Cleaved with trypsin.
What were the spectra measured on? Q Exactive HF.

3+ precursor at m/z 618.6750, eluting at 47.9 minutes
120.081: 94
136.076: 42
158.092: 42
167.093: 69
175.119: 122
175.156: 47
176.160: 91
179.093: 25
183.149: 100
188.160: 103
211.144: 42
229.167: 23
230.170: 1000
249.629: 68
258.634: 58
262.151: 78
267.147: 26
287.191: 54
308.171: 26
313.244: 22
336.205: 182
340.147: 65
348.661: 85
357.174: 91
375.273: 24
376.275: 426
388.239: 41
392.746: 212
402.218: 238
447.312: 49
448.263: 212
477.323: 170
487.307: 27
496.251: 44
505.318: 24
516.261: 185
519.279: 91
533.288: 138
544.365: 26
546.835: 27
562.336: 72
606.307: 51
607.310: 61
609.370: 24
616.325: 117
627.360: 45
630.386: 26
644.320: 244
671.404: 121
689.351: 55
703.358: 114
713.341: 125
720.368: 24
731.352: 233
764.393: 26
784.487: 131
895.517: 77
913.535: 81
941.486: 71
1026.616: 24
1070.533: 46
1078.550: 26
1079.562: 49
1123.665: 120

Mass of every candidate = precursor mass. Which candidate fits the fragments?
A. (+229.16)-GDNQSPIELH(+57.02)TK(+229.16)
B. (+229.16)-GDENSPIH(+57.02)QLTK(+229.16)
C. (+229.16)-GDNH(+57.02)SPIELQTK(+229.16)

(A)
The number of matched b and y ions is 18 for A, 5 for B and 6 for C.

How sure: very likely
Interpreted peaks:
183.149 internal PI-CO
211.144 internal PI
230.170 whole tag
287.191 b1
308.171 internal LH(+57.02)
336.205 y3^2+
376.275 y1
392.746 y4^2+
402.218 b2
448.263 y5-H2O^2+
477.323 y2
516.261 b3
562.336 y7^2+
616.325 a4
644.320 b4
671.404 y3
689.351 b10^2+
703.358 a5
713.341 b5-H2O
731.352 b5
784.487 y4
895.517 y5-H2O
913.535 y5
941.486 b7
1026.616 y6
1070.533 b8
1123.665 y7